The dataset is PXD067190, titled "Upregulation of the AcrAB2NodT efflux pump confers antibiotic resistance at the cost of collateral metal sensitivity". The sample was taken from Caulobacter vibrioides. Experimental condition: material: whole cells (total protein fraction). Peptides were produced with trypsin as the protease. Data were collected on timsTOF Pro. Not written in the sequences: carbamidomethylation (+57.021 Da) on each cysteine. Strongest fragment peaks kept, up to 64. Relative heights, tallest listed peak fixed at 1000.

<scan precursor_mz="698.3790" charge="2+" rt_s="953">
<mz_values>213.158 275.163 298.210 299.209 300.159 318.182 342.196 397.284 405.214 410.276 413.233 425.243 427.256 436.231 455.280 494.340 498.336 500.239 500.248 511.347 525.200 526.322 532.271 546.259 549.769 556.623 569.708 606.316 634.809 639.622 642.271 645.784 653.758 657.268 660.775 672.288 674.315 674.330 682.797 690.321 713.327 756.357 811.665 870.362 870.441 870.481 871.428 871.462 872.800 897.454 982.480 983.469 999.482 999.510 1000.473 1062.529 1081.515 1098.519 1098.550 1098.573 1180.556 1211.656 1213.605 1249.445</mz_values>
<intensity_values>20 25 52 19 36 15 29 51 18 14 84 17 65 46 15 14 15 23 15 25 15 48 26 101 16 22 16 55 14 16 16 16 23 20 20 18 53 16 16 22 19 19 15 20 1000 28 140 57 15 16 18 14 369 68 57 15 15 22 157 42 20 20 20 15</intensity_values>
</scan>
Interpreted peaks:
870.44: y9
999.48: y10
1098.55: y11
546.26: y6
606.32: y12²⁺
674.32: y7
298.21: b3
397.28: b4
526.32: b5
213.16: internal-IV
1211.66: y12
756.36: y8-NH3
1081.52: y11-NH3
500.25: y10²⁺
Match: AIIVEPVQGEGGAR
Reliability: 0.90
Explained intensity: 59%
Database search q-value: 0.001
From protein: Acetylornithine aminotransferase 2 (argD2, Q9A652)
Precursor neutral mass: 1394.743 Da
Peptide ends: one end was not made by the enzyme